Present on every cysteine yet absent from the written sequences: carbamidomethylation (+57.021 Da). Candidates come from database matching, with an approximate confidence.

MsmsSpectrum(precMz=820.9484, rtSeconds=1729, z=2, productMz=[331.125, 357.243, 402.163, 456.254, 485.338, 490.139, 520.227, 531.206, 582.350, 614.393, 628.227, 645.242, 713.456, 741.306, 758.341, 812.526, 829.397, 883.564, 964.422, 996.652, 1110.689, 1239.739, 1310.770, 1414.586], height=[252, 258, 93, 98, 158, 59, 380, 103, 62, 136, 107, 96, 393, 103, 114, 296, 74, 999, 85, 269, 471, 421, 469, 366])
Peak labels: 614.393 [y5], 713.456 [y6], 812.526 [y7], 883.564 [y8], 996.652 [y9], 1110.689 [y10], 1239.739 [y11], 1310.770 [y12], 331.125 [b3], 402.163 [b4], 531.206 [b5], 645.242 [b6], 628.227 [b6-NH3], 741.306 [b7-NH3]
Interpretation: SNEAENIAVVEKPLK (99%)
Molecular formula: C71H121N19O25; Precursor error: +2.5 ppm; Share of listed intensity explained: 72%; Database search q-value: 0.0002; Neutral mass: 1639.882 Da

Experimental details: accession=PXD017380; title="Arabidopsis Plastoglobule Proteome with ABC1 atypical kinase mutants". The sample was taken from Arabidopsis thaliana. The sample: strain: Col-0; time: 2.5 weeks growth; medium: soil, 16 hour photoperiod. Proteolysis: trypsin. Tandem mass spectra were obtained on Q Exactive.